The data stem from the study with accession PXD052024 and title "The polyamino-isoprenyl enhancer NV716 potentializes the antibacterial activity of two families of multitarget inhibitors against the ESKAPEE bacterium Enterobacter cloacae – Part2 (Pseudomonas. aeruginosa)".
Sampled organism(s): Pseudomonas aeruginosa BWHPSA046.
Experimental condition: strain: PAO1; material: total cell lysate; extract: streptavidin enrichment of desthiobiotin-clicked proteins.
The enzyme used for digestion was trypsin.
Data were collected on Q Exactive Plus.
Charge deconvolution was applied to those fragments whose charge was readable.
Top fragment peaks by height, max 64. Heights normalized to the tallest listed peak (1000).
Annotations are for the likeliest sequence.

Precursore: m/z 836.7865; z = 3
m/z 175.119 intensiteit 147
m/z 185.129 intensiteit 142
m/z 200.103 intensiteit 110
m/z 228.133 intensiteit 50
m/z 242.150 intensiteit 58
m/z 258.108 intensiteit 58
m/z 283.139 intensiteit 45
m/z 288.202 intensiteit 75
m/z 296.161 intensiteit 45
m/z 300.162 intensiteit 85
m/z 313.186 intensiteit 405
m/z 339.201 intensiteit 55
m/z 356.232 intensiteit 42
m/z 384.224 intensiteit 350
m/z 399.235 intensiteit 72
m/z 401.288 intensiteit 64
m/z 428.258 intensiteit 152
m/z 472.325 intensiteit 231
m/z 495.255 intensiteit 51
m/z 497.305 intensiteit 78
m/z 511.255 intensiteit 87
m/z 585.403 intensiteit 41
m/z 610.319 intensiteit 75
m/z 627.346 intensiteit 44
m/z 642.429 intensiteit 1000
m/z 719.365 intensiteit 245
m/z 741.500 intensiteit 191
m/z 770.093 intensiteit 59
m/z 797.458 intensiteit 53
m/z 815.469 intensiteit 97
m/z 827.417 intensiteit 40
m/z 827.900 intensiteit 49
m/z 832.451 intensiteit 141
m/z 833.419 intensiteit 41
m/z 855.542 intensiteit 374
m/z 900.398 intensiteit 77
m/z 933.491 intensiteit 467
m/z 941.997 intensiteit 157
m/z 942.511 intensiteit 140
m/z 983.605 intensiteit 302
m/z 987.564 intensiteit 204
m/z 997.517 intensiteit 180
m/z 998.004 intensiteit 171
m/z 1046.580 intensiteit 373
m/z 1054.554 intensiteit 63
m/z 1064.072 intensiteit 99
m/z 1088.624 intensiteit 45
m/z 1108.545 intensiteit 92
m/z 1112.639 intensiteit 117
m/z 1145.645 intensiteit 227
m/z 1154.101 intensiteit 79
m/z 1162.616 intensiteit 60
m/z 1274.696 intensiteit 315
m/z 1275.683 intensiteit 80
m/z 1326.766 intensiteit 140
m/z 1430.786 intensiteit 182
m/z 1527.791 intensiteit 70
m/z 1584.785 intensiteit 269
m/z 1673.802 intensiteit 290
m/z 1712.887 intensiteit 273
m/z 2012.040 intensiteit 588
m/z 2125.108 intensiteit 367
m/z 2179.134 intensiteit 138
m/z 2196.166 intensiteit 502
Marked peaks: 175.119 is y1 +R, 288.202 is y2 +L, 401.288 is y3 +L, 472.325 is y4 +A, 585.403 is y5 +I, 642.429 is y6 +G, 741.500 is y7 +V, 855.542 is y8 +N, 983.605 is y9 +Q, 1112.639 is y10 +E, 1527.791 is y13 +D(cam)NE, 1584.785 is y14 +G, 1712.887 is y15 +K, 941.997 is y17(2+) +GL, 2012.040 is y18 +E, 2125.108 is y19 +I, 2196.166 is y20 +A, 1162.616 is y21(2+) +Q, 185.129 is b2 +AL, 313.186 is b3 +Q, 384.224 is b4 +A, 497.305 is b5 +I, 827.417 is b15(2+), 1054.554 is b20(2+), 933.491 is y17-17(2+), 997.517 is y18-18(2+), 998.004 is y18-17(2+), 2179.134 is y20-17, 1154.101 is y21-17(2+), 296.161 is b3-17, 200.103 is int(QA), 242.150 is int(LQ), 258.108 is int(EQ)
Best hit: ALQAIEGLKGD(cam)NEEQNVGIALLR 40% or ALQAIEGLKGDNE(cam)EQNVGIALLR 30%
Precursor neutral mass: 2507.338 Da